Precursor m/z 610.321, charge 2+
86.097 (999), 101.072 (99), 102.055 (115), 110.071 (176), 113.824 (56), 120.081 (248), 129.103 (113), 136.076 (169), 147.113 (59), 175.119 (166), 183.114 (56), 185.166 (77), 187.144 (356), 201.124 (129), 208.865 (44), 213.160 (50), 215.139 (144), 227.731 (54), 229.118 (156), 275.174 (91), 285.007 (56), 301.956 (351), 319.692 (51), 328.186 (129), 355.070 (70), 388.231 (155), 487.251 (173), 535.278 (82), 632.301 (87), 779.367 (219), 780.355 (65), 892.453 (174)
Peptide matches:
- LDVLFEDAAAR, almost certain, 99%
Theoretical neutral mass: 1218.6245 Da
Intensity explained: 54%
Bonds covered: 6 of 10
Protein: Adenylosuccinate synthetase, chloroplastic (LOC123449582, F2DMF8)
Organism: Hordeum vulgare
Observed mass: 1218.627 Da
Order not fixed by the main ion series: L1-D2, E6-D7
Annotation:
imm L/I: 86.097
imm E: 102.055
imm F: 120.081
y1: 175.119
internal-VL-CO: 185.166
a2: 201.124
internal-VL: 213.160
b2: 229.118
b3: 328.186
y4: 388.231
y6: 632.301
y7: 779.367
y8: 892.453

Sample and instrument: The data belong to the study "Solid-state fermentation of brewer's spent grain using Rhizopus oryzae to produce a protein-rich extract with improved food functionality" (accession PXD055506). Species listed for the study: Hordeum vulgare and Rhizopus arrhizus. Proteolysis was carried out with trypsin. The spectra come from Q Exactive HF, and fragmentation was by HCD.